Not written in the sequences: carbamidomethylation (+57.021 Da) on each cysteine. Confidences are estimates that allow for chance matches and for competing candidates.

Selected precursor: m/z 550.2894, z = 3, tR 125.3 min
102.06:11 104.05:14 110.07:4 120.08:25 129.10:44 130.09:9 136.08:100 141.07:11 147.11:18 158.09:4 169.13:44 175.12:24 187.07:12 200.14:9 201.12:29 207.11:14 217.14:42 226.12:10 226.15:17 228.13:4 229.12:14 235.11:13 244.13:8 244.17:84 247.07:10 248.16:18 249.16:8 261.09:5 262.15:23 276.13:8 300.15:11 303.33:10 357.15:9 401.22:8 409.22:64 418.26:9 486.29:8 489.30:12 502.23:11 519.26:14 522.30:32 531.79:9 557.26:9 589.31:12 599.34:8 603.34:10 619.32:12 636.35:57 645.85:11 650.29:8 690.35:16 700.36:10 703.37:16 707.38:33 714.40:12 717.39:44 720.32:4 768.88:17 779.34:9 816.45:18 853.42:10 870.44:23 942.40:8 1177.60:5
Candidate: ADGELAYLVNNAGITK
Confidence: 99%
Molecular formula: C72H117N19O25
Precursor mass error: -0.3 ppm
Matched intensity: 32%
Bond coverage: 10 of 15
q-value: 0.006
Neutral mass: 1647.846 Da
Fragment assignments: 102.06 (imm E), 129.10 (y1-H2O), 130.09 (y1-NH3), 136.08 (imm Y), 147.11 (y1), 187.07 (b2), 201.12 (y4-NH3++), 248.16 (y2), 300.15 (internal GEL), 357.15 (internal NNAG), 418.26 (y4), 489.30 (y5), 557.26 (b6), 603.34 (y6), 700.36 (y7-NH3), 717.39 (y7), 720.32 (b7), 816.45 (y8)

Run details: Conditions of this sample: organism: microbial mat metagenome (Epsilon- and Gammaproteobacteria); material: filamentous microbial biofilm; setting: shallow-water marine gas vent, about 3 m depth; extract: total protein, Laemmli buffer and urea, in-gel trypsin digest; method: label-free nanoLC-MS/MS, C18, Q Exactive HF, data-dependent acquisition. Enzymatic digestion was performed using trypsin.